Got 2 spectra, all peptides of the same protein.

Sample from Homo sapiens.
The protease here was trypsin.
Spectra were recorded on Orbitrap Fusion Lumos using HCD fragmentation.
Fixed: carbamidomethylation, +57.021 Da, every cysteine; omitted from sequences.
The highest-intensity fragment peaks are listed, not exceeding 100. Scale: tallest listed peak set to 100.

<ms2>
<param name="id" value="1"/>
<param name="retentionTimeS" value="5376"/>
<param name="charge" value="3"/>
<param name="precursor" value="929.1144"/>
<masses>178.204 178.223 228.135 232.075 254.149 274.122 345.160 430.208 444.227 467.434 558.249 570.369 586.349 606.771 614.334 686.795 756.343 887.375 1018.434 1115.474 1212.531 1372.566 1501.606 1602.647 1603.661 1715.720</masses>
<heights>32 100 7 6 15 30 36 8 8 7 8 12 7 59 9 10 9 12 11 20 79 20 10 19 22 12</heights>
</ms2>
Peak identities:
756.34 → y6
887.38 → y7
1018.43 → y8
1115.47 → y9
558.25 → y9 2+
1212.53 → y10
606.77 → y10 2+
1372.57 → y11
686.80 → y11 2+
1501.61 → y12
1602.65 → y13
1715.72 → y14
274.12 → b2
345.16 → b3
444.23 → b4
614.33 → b6
228.14 → internal AVG
232.08 → internal CA
1603.66 → y13 isotope
Likeliest peptide: ICAVGITK(+114.04)LLTECPPMMDTEYTK 99%

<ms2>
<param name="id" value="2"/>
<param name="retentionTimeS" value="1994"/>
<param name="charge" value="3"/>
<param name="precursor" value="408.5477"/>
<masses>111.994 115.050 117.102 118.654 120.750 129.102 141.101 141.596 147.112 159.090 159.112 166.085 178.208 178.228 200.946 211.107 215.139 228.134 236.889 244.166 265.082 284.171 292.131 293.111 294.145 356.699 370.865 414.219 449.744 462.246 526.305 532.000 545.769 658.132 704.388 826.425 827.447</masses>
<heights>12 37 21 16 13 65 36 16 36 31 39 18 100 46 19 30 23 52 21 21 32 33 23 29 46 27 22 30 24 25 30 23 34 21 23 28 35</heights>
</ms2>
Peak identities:
147.11 → y1
284.17 → y2
526.31 → y3
356.70 → y4 2+
826.43 → y5
129.10 → y1-H2O
159.09 → immonium W
Likeliest peptide: NPSVNWK(+114.04)HK 99%

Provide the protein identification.
Exportin-2 (CSE1L, P55060).

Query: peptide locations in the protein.
NPSVNWKHK (419-427), ICAVGITKLLTECPPMMDTEYTK (841-863).

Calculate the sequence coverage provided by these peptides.
Out of 971 residues, 32; that is 3%.